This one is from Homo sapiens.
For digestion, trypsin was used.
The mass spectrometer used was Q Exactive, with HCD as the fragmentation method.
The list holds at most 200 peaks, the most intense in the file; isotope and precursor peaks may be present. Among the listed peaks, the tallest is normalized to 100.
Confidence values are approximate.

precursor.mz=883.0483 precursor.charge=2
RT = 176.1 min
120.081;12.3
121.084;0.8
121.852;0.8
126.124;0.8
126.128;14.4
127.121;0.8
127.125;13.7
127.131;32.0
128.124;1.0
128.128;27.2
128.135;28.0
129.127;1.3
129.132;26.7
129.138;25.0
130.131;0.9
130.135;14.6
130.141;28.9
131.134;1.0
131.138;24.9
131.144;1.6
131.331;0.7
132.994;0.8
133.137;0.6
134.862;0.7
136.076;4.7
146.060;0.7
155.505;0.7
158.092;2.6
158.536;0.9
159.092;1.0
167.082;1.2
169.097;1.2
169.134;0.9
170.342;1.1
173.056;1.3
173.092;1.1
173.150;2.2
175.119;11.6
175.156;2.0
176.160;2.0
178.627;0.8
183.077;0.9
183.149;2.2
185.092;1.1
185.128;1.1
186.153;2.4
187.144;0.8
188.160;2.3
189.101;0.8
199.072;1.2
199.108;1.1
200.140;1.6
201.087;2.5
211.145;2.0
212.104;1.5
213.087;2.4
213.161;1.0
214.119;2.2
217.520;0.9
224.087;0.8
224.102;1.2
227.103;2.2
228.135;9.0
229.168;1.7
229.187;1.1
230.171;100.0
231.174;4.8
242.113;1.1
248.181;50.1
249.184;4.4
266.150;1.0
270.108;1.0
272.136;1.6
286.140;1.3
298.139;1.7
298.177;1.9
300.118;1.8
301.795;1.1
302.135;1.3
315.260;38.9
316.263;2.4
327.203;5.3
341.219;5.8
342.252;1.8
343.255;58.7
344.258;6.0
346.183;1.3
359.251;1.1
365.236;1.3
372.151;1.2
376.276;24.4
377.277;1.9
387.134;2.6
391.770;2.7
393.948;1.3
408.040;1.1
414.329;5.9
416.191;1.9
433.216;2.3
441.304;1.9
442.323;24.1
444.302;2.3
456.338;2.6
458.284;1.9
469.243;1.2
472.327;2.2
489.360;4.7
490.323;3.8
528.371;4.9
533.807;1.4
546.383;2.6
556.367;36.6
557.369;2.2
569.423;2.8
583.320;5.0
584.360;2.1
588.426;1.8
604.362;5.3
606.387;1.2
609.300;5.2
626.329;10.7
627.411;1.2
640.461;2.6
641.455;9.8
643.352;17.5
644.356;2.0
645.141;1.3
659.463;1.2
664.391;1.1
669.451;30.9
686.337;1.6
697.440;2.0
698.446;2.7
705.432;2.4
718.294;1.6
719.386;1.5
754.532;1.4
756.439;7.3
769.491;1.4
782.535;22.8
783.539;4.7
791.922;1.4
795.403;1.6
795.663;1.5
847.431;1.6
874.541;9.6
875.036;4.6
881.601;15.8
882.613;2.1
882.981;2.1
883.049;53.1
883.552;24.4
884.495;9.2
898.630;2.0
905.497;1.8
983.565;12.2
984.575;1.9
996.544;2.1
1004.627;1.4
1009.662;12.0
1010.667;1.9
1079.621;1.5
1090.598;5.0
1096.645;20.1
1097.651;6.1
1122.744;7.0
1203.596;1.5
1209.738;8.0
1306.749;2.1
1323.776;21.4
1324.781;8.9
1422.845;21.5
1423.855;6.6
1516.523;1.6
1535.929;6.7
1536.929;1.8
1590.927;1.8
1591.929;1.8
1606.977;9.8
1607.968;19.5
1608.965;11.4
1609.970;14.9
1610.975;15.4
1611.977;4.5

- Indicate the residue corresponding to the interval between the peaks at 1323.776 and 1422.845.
  The spacing of 99.069 matches valine (V), whose residue mass is 99.068.

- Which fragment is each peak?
  y1 (175.119), y3 (346.183), y4 (433.216), y6 (643.352), y7 (756.439), y9 (983.565), y10 (1096.645), y11 (1209.738), y12 (1323.776), y13 (1422.845), b1 (343.255), b2 (442.323), b3 (556.367), b4 (669.451), b5 (782.535), b7 (1009.662), b8 (1122.744), y1-NH3 (158.092), y2-NH3 (272.136), y4-NH3 (416.191), y6-NH3 (626.329), y10-NH3 (1079.621), y12-NH3 (1306.749), a1 (315.260), a2 (414.329), a3 (528.371), a4 (641.455), precursor-NH3²⁺ (874.541), precursor²⁺ (883.049), internal-LP-CO (183.149), internal-NI-CO (200.140), internal-LP (211.145), internal-LV (213.161), internal-VN (214.119), internal-NI (228.135), internal-PLS (298.177), internal-VNI (327.203), internal-NIL (341.219), internal-PLSGN (469.243), whole tag (230.171), reporter ion (126.124), reporter ion (126.128), reporter ion (127.121), reporter ion (127.125), reporter ion (127.131), reporter ion (128.124), reporter ion (128.128), reporter ion (128.135), reporter ion (129.127), reporter ion (129.132), reporter ion (129.138), reporter ion (130.131), reporter ion (130.135), reporter ion (130.141), reporter ion (131.134), reporter ion (131.138), reporter ion (131.144), whole tag M+1 (231.174), a1 M+1 (316.263), b1 M+1 (344.258), b3 M+1 (557.369), y6 M+1 (644.356), b5 M+1 (783.539), precursor-NH3²⁺ M+1 (875.036), precursor²⁺ M+1 (883.552), y9 M+1 (984.575), b7 M+1 (1010.667), y10 M+1 (1097.651), y12 M+1 (1324.781), y13 M+1 (1423.855)

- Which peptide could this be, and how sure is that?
  (tmt)-LVNILVQLPLSGNR (99%)

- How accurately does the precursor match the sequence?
  Computed m/z 883.0485, giving -0.2 ppm error.

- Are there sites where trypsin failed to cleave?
  Zero.

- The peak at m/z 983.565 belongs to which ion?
  You are looking at y9 at m/z 983.565, which corresponds to the last 9 residues (VQLPLSGNR), charge 1+.